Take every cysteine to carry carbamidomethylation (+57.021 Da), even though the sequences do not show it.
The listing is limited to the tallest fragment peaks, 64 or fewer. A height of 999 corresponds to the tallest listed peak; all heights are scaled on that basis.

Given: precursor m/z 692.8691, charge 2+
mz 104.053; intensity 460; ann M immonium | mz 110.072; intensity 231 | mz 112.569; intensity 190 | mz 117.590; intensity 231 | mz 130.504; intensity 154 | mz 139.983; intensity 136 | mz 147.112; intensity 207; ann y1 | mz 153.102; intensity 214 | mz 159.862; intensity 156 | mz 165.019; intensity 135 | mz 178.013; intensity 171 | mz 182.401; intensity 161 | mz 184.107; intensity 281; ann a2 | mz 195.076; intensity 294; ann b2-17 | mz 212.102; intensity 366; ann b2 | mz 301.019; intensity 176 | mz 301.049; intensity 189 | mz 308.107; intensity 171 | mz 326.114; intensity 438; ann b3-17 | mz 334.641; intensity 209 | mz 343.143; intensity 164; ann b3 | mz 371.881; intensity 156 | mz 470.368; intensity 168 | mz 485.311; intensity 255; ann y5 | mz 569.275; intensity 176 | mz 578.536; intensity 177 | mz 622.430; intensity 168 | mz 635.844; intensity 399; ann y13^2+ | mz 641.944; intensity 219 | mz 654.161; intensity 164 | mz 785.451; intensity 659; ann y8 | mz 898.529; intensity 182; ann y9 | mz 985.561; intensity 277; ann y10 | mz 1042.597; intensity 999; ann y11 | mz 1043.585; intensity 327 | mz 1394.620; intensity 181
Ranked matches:
* NPMGSLGSRPGALK - 0.99
Mods: none | Elemental formula: C58H101N19O18S | Monoisotopic mass: 1383.7293 Da | Error: -4.1 ppm | Intensity explained: 54% | Protein: RNA polymerase, sigma-54 (Sigma N) factor (rpoN, A0A0K2G9L8) | Location: 220-233 | Stretches of unproven order: G7-R9, P10-L13

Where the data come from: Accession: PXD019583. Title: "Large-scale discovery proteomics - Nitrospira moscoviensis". Source species: Nitrospira moscoviensis. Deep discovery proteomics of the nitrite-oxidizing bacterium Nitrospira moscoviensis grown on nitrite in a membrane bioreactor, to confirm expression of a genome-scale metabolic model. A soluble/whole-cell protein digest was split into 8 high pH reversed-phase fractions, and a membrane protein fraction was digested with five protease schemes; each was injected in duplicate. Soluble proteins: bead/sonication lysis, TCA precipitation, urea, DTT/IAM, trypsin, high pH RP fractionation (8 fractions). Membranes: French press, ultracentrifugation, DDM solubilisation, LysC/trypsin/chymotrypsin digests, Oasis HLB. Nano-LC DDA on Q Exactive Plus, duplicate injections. Experimental condition: run type: fraction series; strain: M-1; genome: NZ_CP011801.1; material: cells; medium: NOB mineral salts medium with nitrite; setting: membrane bioreactor, steady state; extract: soluble protein fraction, high pH reversed-phase fractionated; fraction: high pH fraction 6. The sample was digested using trypsin.